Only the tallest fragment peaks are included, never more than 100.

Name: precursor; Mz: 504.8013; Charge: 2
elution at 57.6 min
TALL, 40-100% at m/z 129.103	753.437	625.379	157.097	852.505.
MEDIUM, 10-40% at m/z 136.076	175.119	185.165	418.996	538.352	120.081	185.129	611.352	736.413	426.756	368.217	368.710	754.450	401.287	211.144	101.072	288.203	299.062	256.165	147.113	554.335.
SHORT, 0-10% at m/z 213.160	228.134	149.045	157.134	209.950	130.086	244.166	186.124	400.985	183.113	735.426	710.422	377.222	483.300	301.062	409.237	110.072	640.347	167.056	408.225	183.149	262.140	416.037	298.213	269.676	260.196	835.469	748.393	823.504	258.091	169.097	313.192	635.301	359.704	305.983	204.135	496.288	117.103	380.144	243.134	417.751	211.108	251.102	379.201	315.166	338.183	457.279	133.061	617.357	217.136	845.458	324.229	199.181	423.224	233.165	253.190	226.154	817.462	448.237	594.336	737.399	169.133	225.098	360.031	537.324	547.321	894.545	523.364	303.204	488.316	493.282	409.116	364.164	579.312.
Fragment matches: 175.119 (y(1)) | 288.203 (y(2)) | 401.287 (y(3)) | 538.352 (y(4)) | 269.676 (y(4)++) | 625.379 (y(5)) | 313.192 (y(5)++) | 753.437 (y(6)) | 377.222 (y(6)++) | 852.505 (y(7)) | 426.756 (y(7)++) | 157.097 (b(1)) | 256.165 (b(2)) | 735.426 (y(6)-H2O) | 736.413 (y(6)-NH3) | 368.217 (y(6)-H2O++) | 368.710 (y(6)-NH3++) | 817.462 (b(7)-NH3) | 129.103 (a(1)) | 496.288 (precursor-NH3++) | 225.098 (internal SH) | 228.134 (internal VQ) | 315.166 (internal VQS) | 338.183 (internal SHL) | 101.072 (Q immonium) | 110.072 (H immonium)
What it could be:
1. [+43.0058]-IVQSHLIR (90%)
Modified residues: carbamylation on the N-terminus
Formula: C44H77N15O12
Theoretical neutral mass: 1007.5876 Da
Error: +0.4 ppm
Intensity explained: 56%
Bond coverage: 7 of 7
Source protein: Iron-only hydrogenase,electron-transferring subunit HymB-like (CD630_34060, Q180Q4)
Organism: Clostridioides difficile
Neutral mass: 1007.588 Da
Residues whose order the peaks leave open: none

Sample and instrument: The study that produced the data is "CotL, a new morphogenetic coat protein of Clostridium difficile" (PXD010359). Sample source (organism): Clostridioides difficile 630. The study characterises CotL, a spore coat protein of Clostridioides difficile needed for assembly of the spore coat and exosporium. Shotgun proteomics of purified spores was used to identify spore proteins. Only one run, from strain 630 spores, is deposited here. The sample: strain: 630; material: spores; extract: total spore proteins, urea 8 M. Proteins were digested with trypsin. These are HCD spectra acquired on Q Exactive HF.